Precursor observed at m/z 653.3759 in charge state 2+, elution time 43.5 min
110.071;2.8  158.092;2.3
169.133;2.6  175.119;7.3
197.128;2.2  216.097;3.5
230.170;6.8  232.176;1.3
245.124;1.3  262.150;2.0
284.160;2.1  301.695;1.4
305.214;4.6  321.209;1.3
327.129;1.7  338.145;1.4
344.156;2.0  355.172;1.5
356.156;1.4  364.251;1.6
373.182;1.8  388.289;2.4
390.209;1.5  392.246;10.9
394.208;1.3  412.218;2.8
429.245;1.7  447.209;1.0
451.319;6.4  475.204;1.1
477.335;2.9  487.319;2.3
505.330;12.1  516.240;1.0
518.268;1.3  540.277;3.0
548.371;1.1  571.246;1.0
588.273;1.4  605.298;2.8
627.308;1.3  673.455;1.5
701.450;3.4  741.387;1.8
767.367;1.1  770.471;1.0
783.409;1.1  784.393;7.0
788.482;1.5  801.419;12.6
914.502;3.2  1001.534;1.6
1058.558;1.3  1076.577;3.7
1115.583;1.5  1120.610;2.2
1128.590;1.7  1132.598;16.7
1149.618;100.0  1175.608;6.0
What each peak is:
* 801.419 = y7
* 505.330 = b2
* 392.246 = b1
* 175.119 = y1
* 784.393 = y7-NH3
* 305.214 = intact tag
* 701.450 = b4
* 914.502 = y8
* 540.277 = int PVSQQ
* 477.335 = a2
* 412.218 = int PVSQ
* 605.298 = y5
* 158.092 = y1-NH3
* 487.319 = b2-H2O
* 284.160 = int PVS
* 262.150 = y2
* 344.156 = int SQQ
* 373.182 = y3-NH3
* 364.251 = a1
* 788.482 = b5
* 673.455 = a4
* 390.209 = y3
* 588.273 = y5-NH3
* 518.268 = y4
* 245.124 = y2-NH3
* 627.308 = int PVSQQS
* 783.409 = y7-H2O
* 770.471 = b5-H2O
Proposed peptides:
  [TMTpro]-SIPVSQQSR - very high, 99%
PTMs: a TMTpro tag on the N-terminus
Chemical formula: C49[13C]7H97N15[15N]2O18
Monoisotopic mass: 1304.7373 Da
Mass error: -0.0 ppm
Intensity explained: 35%
Bonds covered: 7 of 8
Source protein: Ephrin type-A receptor 2 (Epha2, Q03145)
Residues: 458-466
Taxon: Mus musculus
Specificity: one end was not made by the enzyme
Order not fixed by the main ion series: P3-V4

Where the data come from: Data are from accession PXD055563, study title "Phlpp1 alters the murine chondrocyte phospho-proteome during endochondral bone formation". The specimen is from Mus musculus. Recorded for this sample: material: chondrocytes; extract: total protein (unenriched); fraction: 02. Cleaved with trypsin. Acquired on Orbitrap Fusion Lumos.